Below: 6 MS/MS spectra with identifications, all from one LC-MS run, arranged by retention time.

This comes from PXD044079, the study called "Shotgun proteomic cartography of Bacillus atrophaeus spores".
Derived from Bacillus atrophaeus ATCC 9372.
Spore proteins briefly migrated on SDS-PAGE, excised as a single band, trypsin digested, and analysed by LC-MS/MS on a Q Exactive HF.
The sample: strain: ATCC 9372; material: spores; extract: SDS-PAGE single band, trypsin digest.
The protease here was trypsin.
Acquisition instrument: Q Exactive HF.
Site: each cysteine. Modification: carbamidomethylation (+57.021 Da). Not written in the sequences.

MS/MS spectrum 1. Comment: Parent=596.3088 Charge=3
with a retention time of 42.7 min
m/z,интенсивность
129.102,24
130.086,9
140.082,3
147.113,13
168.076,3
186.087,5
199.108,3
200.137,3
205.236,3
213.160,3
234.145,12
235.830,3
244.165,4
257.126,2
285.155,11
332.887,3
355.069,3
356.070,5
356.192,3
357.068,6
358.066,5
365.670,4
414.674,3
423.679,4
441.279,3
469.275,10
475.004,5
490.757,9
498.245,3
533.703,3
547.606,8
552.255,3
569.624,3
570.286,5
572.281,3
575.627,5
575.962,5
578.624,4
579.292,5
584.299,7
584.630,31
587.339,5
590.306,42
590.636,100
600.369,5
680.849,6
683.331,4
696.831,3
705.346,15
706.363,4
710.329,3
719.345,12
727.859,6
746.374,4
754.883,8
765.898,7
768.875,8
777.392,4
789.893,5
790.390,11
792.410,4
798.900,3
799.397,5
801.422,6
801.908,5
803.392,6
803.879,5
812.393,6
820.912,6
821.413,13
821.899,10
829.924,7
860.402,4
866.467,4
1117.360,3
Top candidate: QGAGLHKDTQIGPLVSK with a calcium ion in place of two protons (+37.947 Da); the site is not settled, fairly high
What each peak is: 590.636 is prec-NH3+++, 590.306 is prec-H2O+++, 129.102 is y1-H2O+, 821.413 is y16-NH3++, 147.113 is y1+, 234.145 is y2+, 719.345 is b14-NH3++, 130.086 is y1-NH3+, 768.875 is b15-NH3++, 829.924 is y16++, 765.898 is y14++, 812.393 is b16-NH3++, 801.422 is y15++, 820.912 is b16++, 680.849 is y12++, 727.859 is b14++, 600.369 is y6+, 186.087 is b2+, 792.410 is y15-H2O++, 777.392 is b15++, 168.076 is b2-H2O+, 414.674 is b8-NH3++, 213.160 is internal LV, 257.126 is b3+

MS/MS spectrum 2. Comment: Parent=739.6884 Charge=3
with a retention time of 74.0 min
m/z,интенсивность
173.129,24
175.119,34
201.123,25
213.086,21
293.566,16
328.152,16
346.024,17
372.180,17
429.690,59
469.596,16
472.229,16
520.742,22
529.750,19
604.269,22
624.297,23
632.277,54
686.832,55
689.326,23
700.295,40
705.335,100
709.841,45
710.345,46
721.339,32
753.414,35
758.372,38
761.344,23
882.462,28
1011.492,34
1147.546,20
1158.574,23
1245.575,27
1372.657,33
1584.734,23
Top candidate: DLHEHPELSFEEFETTKK picked at isotope +1, fairly high
What each peak is: 429.690 is b7++, 632.277 is b5+, 753.414 is y6+, 1011.492 is y8+, 882.462 is y7+, 201.123 is a2+, 1158.574 is y9+, 520.742 is b9-H2O++, 529.750 is b9++

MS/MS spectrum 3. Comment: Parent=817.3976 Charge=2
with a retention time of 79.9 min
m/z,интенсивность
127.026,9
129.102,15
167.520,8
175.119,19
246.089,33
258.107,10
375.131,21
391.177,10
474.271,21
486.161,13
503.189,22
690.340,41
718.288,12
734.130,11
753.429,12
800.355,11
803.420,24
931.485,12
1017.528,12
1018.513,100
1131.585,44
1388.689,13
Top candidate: MNEQISQLSQ[Deamidated]GIER, fairly high
What each peak is: 1018.513 is y9+, 1131.585 is y10+, 690.340 is y6+, 246.089 is b2+, 803.420 is y7+, 503.189 is b4+, 474.271 is y4+, 375.131 is b3+, 175.119 is y1+, 486.161 is b4-NH3+, 1388.689 is y12+, 931.485 is y8+, 258.107 is internal EQ

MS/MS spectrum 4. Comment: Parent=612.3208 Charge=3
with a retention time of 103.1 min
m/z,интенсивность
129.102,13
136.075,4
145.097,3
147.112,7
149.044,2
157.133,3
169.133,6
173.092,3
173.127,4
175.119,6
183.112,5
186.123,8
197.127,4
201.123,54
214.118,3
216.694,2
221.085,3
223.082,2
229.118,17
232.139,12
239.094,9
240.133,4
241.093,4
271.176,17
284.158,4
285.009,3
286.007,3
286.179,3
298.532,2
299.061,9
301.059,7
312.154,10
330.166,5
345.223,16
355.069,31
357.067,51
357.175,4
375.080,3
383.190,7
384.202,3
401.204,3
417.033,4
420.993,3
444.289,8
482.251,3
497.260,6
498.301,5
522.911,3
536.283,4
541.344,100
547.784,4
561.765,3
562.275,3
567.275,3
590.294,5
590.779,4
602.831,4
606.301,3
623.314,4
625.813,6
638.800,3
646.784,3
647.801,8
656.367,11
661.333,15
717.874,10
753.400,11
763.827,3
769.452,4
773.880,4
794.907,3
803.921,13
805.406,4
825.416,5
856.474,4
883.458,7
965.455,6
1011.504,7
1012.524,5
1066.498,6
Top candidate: DLTAIAKEDSLDPVIGR with a sodium ion in place of a proton (+21.982 Da); the site is not settled, fairly high
What each peak is: 541.344 is y5+, 201.123 is a2+, 229.118 is b2+, 271.176 is y5++, 345.223 is y3+, 661.333 is y12++, 803.921 is y15++, 232.139 is y2+, 753.400 is y14++, 656.367 is y6+, 312.154 is b3-H2O+, 717.874 is y13++, 444.289 is y4+, 647.801 is b12++, 383.190 is b4-H2O+, 169.133 is internal PV-CO, 175.119 is y1+, 1066.498 is b10+, 497.260 is y9++, 625.813 is y11++, 825.416 is b8-NH3+, 330.166 is b3+, 590.294 is b11++, 536.283 is y15+++, 769.452 is y7+, 856.474 is y8+, 197.127 is internal PV, 794.907 is y15-H2O++, 401.204 is b4+, 173.092 is internal TA, 638.800 is b12-H2O++, 561.765 is y10++, 145.097 is internal TA-CO

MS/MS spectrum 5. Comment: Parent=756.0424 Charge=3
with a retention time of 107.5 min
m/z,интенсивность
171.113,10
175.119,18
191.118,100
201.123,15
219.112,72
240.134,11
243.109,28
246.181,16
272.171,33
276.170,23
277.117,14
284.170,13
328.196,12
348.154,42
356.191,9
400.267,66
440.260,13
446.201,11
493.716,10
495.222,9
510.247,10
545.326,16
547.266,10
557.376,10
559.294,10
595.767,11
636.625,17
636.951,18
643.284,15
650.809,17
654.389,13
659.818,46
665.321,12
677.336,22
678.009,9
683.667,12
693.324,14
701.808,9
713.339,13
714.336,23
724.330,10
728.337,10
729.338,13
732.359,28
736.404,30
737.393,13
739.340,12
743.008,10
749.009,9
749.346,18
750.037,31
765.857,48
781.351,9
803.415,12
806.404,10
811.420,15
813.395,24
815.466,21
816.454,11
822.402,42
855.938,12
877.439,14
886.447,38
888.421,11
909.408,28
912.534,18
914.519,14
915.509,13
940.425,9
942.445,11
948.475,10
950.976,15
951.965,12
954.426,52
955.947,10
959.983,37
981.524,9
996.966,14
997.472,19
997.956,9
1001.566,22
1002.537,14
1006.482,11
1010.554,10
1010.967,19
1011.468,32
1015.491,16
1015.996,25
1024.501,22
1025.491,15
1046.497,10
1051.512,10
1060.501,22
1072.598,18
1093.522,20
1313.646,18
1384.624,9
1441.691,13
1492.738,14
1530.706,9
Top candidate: AFEFKLPDIGEGIHEGEIVK and a calcium ion in place of two protons (+37.947 Da), position not fixed by the fragments, fairly high
What each peak is: 191.118 is a2+, 219.112 is b2+, 954.426 is b17++, 765.857 is y14++, 659.818 is y12++, 822.402 is y15++, 348.154 is b3+, 886.447 is y16++, 959.983 is y17++, 1011.468 is b18++ isotope, 750.037 is prec-H2O+++, 736.404 is b6+, 732.359 is y19+++, 1015.996 is y18-NH3++, 813.395 is y15-H2O++, 276.170 is internal FK, 1060.501 is b19++, 1024.501 is y18++, 1010.967 is b18++, 650.809 is y12-H2O++, 246.181 is y2+, 1015.491 is y18-H2O++, 545.326 is y5+, 950.976 is y17-H2O++, 811.420 is y7+, 643.284 is b11++, 877.439 is y16-H2O++, 277.117 is internal FE, 948.475 is b8+, 171.113 is internal IG, 728.337 is b13++, 981.524 is y9+, 495.222 is b4+, 1530.706 is y14+

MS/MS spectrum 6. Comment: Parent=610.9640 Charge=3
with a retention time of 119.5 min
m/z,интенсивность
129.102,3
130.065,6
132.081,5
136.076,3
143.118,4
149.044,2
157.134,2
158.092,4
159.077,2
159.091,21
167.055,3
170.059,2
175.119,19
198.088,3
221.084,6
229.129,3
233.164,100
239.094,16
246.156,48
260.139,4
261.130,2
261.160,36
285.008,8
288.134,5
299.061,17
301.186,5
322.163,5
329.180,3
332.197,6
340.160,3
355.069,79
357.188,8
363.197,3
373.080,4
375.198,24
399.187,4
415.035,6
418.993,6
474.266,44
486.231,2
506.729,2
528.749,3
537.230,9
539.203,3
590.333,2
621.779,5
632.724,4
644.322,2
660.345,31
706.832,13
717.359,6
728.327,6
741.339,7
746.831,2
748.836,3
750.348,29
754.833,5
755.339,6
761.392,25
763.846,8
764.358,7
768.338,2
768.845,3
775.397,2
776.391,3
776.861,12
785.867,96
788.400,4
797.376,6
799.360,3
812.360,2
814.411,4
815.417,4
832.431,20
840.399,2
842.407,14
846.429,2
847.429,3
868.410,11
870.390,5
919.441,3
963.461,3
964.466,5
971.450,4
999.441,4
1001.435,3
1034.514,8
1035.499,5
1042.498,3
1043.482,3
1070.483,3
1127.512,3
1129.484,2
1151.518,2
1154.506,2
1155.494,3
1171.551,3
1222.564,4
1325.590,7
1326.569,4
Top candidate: FLASGIADAMATWVEAR with a sodium ion in place of a proton (+21.982 Da) (unlocalised), fairly high
What each peak is: 233.164 is a2+, 785.867 is y15++, 246.156 is y2+, 474.266 is y4+, 261.160 is b2+, 660.345 is y5+, 750.348 is y14++, 761.392 is y6+, 375.198 is y3+, 159.091 is imm(W), 832.431 is y7+, 175.119 is y1+, 842.407 is y16++, 706.832 is y13++, 776.861 is y15-H2O++, 868.410 is b9+, 357.188 is y3-H2O+, 1034.514 is y9+, 741.339 is y14-H2O++, 332.197 is b3+, 797.376 is b8+, 322.163 is y5-NH3++, 288.134 is internal TW, 621.779 is y11++, 158.092 is y1-NH3+, 814.411 is y7-H2O+, 260.139 is internal TW-CO, 963.461 is y8+, 329.180 is internal LASG, 1042.498 is a11+, 229.129 is y2-NH3+, 1070.483 is b11+, 1171.551 is b12+, 159.077 is internal AS, 486.231 is internal WVEA